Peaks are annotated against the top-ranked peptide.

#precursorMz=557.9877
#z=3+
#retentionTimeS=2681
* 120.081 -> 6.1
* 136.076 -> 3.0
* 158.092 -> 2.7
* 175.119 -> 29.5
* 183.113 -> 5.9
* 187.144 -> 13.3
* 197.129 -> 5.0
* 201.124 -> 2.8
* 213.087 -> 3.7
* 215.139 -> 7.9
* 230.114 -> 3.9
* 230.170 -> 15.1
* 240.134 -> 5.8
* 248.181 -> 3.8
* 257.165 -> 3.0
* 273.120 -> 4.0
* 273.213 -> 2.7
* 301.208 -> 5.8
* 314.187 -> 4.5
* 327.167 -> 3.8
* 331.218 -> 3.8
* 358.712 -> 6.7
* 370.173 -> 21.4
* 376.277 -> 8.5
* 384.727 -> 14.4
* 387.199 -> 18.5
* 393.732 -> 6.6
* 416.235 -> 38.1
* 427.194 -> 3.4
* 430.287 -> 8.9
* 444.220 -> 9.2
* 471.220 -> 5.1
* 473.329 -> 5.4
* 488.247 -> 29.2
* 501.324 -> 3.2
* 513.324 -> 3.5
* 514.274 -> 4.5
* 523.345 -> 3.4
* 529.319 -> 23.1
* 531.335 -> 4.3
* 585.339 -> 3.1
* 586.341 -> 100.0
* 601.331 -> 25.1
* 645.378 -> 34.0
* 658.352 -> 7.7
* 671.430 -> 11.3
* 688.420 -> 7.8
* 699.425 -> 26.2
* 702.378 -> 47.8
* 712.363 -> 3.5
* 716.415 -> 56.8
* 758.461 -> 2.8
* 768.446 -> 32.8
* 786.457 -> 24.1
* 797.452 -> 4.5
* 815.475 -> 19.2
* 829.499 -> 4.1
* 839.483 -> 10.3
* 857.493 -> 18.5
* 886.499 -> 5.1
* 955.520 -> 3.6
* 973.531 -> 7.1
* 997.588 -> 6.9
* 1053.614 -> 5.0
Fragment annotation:
y1	175.119
y3	387.199
y4	488.247
y5	601.331
y6	702.378
y8	886.499
y9	973.531
b1	301.208
b2	416.235
b3	529.319
b4	586.341
b5	699.425
b6	786.457
b7	857.493
y1-17	158.092
y2-17	273.120
y3-17	370.173
y4-17	471.220
y7-18	797.452
y9-18	955.520
b6-18	768.446
b7-18	839.483
b9-18	1053.614
a1	273.213
a3	501.324
a5	671.430
a6	758.461
a7	829.499
internal IS-18	183.113
internal LT-28	187.144
internal LT-18	197.129
internal IS	201.124
internal PD	213.087
internal LT	215.139
tag ion	230.170
Putative peptide: [TMT6plex]-ADIGISALTITPDR
Probability: 99%
Modified residues: a TMT 6/10/11-plex tag on the N-terminus
Molecular formula: C70[13C]4H127N18[15N]O24
Theoretical neutral mass: 1670.9406 Da
Mass error: +0.4 ppm
Taxon: Rattus norvegicus
Precursor neutral mass: 1670.941 Da
Order not fixed by the main ion series: P12-D13

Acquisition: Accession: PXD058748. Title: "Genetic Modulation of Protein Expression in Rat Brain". Sample: Rattus norvegicus. Conditions of this sample: material: whole brain. Enzyme used for proteolysis: trypsin. Instrument: Orbitrap Fusion, HCD.